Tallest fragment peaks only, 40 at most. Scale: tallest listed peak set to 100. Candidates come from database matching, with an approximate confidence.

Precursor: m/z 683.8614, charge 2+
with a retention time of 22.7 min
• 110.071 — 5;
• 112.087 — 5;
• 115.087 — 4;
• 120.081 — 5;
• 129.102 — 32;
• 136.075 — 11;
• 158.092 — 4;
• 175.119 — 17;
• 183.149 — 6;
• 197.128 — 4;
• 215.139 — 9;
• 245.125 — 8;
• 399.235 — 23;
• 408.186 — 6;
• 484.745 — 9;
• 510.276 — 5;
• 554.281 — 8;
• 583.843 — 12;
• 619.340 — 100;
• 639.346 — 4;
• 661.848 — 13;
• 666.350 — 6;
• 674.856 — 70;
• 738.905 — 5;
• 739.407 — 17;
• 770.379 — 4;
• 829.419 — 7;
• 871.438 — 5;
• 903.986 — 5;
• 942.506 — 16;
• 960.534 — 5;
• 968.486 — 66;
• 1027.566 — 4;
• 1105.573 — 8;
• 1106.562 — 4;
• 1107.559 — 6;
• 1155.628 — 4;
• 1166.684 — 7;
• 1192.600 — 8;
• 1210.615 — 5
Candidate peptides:
#1 ELRPTMTLYSR	99%
Calculated monoisotopic mass: 1365.7075 Da
Mass error: +0.6 ppm
Explained intensity: 73%
Source protein: Alanine racemase (Amuc_1850, B2UN53)
Organism: Akkermansia muciniphila
Observed mass: 1365.708 Da
Stretches of unproven order: L2-R3
What each peak is:
112.09 immonium R-NH3
136.08 immonium Y
158.09 y1-NH3
175.12 y1
215.14 a2
245.13 y2-NH3
399.24 b3
408.19 y3-NH3
484.75 y8²⁺
554.28 y9-NH3²⁺
619.34 y10²⁺
639.35 y5
674.86 p-H2O²⁺
770.38 y6
829.42 b7
871.44 y7
942.51 b8
968.49 y8
1105.57 b9
1107.56 y9-NH3
1192.60 b10

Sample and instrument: The material is from Akkermansia muciniphila ATCC BAA-835. Conditions of this sample: strain: MucT (ATCC BAA-835); material: cells; medium: basal medium; treatment: vehicle control; time: 21 h. Digestion enzyme: trypsin. Acquisition details: instrument Orbitrap Exploris 480, fragmentation HCD.